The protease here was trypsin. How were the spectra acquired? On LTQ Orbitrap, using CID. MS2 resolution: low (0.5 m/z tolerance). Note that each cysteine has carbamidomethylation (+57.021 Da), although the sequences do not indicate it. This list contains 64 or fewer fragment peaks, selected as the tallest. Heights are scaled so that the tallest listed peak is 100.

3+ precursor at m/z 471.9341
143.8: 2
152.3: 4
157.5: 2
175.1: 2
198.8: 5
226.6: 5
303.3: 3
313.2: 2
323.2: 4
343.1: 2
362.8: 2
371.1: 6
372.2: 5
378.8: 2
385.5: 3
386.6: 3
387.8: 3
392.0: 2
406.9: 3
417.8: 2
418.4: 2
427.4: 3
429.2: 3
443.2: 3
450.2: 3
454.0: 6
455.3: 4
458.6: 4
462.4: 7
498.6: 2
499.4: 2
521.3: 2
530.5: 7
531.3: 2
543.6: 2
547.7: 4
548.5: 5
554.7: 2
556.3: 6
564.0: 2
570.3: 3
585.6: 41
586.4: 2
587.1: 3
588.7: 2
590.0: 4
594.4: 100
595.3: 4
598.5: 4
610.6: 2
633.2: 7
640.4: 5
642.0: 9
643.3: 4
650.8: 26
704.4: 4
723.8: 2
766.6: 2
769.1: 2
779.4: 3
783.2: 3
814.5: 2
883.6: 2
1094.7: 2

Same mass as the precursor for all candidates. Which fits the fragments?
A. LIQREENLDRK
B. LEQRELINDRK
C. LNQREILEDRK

Choice A (LIQREENLDRK).

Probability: 99%
Labelled peaks: 594.4 y9++; 585.6 y9-H2O++; 650.8 y10++; 642.0 y10-H2O++; 530.5 y8++; 556.3 b9++; 640.4 b5; 323.2 y5++; 303.3 y2; 387.8 y6++; 418.4 y3